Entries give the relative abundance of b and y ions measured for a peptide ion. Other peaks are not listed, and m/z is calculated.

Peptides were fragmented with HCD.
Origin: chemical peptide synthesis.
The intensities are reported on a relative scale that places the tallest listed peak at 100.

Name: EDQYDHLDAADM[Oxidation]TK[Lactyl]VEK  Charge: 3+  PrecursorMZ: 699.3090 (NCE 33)
m/z=147.11 | y=94 | ann=y(1);
m/z=245.08 | y=28 | ann=b(2);
m/z=276.16 | y=64 | ann=y(2);
m/z=373.14 | y=11 | ann=b(3);
m/z=375.22 | y=86 | ann=y(3);
m/z=575.34 | y=70 | ann=y(4);
m/z=676.39 | y=100 | ann=y(5);
m/z=823.42 | y=45 | ann=y(6);
m/z=862.40 | y=18 | ann=y(14)²⁺;
m/z=938.45 | y=71 | ann=y(7);
m/z=1009.49 | y=22 | ann=y(8);
m/z=1016.40 | y=14 | ann=b(8);
m/z=1080.52 | y=16 | ann=y(9)

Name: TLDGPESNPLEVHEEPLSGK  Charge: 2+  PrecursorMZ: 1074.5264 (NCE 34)
m/z=147.11 | y=27 | ann=y(1);
m/z=204.13 | y=21 | ann=y(2);
m/z=215.14 | y=30 | ann=b(2);
m/z=291.17 | y=60 | ann=y(3);
m/z=330.17 | y=17 | ann=b(3);
m/z=387.19 | y=29 | ann=b(4);
m/z=484.24 | y=11 | ann=b(5);
m/z=501.30 | y=100 | ann=y(5);
m/z=630.35 | y=14 | ann=y(6);
m/z=759.39 | y=19 | ann=y(7);
m/z=896.45 | y=59 | ann=y(8);
m/z=995.52 | y=30 | ann=y(9);
m/z=1124.56 | y=23 | ann=y(10);
m/z=1237.64 | y=20 | ann=y(11);
m/z=1334.70 | y=46 | ann=y(12)

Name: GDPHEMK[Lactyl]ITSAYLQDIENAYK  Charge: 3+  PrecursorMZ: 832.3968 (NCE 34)
m/z=147.11 | y=16 | ann=y(1);
m/z=310.18 | y=3 | ann=y(2);
m/z=381.21 | y=7 | ann=y(3);
m/z=495.26 | y=11 | ann=y(4);
m/z=541.25 | y=9 | ann=b(9)²⁺;
m/z=620.29 | y=4 | ann=b(11)²⁺;
m/z=624.30 | y=9 | ann=y(5);
m/z=664.33 | y=21 | ann=y(11)²⁺;
m/z=737.38 | y=7 | ann=y(6);
m/z=814.91 | y=15 | ann=y(14)²⁺;
m/z=852.41 | y=16 | ann=y(7);
m/z=867.37 | y=9 | ann=b(7);
m/z=980.47 | y=38 | ann=y(8);
m/z=980.49 | y=38 | ann=y(16)²⁺;
m/z=1093.55 | y=15 | ann=y(9);
m/z=1239.57 | y=7 | ann=b(11);
m/z=1256.62 | y=9 | ann=y(10);
m/z=1327.65 | y=100 | ann=y(11);
m/z=1628.82 | y=6 | ann=y(14)

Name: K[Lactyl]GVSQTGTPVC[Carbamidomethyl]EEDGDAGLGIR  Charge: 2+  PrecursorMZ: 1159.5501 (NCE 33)
m/z=175.12 | y=39 | ann=y(1);
m/z=258.14 | y=51 | ann=b(2);
m/z=345.22 | y=23 | ann=y(3);
m/z=357.21 | y=78 | ann=b(3);
m/z=444.25 | y=20 | ann=b(4);
m/z=458.31 | y=7 | ann=y(4);
m/z=515.33 | y=16 | ann=y(5);
m/z=572.30 | y=10 | ann=b(5);
m/z=586.37 | y=100 | ann=y(6);
m/z=701.39 | y=7 | ann=y(7);
m/z=758.42 | y=90 | ann=y(8);
m/z=873.44 | y=29 | ann=y(9);
m/z=1002.49 | y=24 | ann=y(10);
m/z=1030.98 | y=24 | ann=y(20)²⁺;
m/z=1131.53 | y=14 | ann=y(11);
m/z=1645.75 | y=16 | ann=y(16)

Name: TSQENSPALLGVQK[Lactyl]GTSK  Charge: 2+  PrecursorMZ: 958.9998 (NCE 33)
m/z=147.11 | y=6 | ann=y(1);
m/z=189.09 | y=7 | ann=b(2);
m/z=234.14 | y=14 | ann=y(2);
m/z=317.15 | y=10 | ann=b(3);
m/z=335.19 | y=9 | ann=y(3);
m/z=392.21 | y=35 | ann=y(4);
m/z=446.19 | y=16 | ann=b(4);
m/z=592.33 | y=38 | ann=y(5);
m/z=647.26 | y=15 | ann=b(6);
m/z=720.39 | y=31 | ann=y(6);
m/z=819.46 | y=12 | ann=y(7);
m/z=876.48 | y=86 | ann=y(8);
m/z=928.44 | y=4 | ann=b(9);
m/z=989.56 | y=52 | ann=y(9);
m/z=1102.65 | y=28 | ann=y(10);
m/z=1173.68 | y=7 | ann=y(11);
m/z=1270.74 | y=100 | ann=y(12);
m/z=1357.77 | y=24 | ann=y(13);
m/z=1471.81 | y=20 | ann=y(14);
m/z=1600.85 | y=5 | ann=y(15)

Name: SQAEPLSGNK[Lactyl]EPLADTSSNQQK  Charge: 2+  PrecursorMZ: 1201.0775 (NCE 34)
m/z=216.10 | y=58 | ann=b(2);
m/z=275.17 | y=9 | ann=y(2);
m/z=287.14 | y=23 | ann=b(3);
m/z=416.18 | y=14 | ann=b(4);
m/z=517.27 | y=14 | ann=y(4);
m/z=604.30 | y=13 | ann=y(5);
m/z=691.34 | y=18 | ann=y(6);
m/z=792.38 | y=33 | ann=y(7);
m/z=907.41 | y=23 | ann=y(8);
m/z=978.45 | y=26 | ann=y(9);
m/z=993.49 | y=14 | ann=y(18)²⁺;
m/z=1188.59 | y=100 | ann=y(11);
m/z=1317.63 | y=22 | ann=y(12);
m/z=1517.74 | y=11 | ann=y(13);
m/z=1775.84 | y=10 | ann=y(16)

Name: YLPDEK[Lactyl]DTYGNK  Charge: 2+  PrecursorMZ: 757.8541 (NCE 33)
m/z=147.11 | y=9 | ann=y(1);
m/z=261.16 | y=6 | ann=y(2);
m/z=277.15 | y=10 | ann=b(2);
m/z=318.18 | y=13 | ann=y(3);
m/z=481.24 | y=11 | ann=y(4);
m/z=582.29 | y=20 | ann=y(5);
m/z=619.78 | y=100 | ann=y(10)²⁺;
m/z=676.32 | y=4 | ann=y(11)²⁺;
m/z=697.32 | y=20 | ann=y(6);
m/z=897.43 | y=17 | ann=y(7);
m/z=1026.47 | y=22 | ann=y(8);
m/z=1141.50 | y=39 | ann=y(9);
m/z=1238.55 | y=65 | ann=y(10)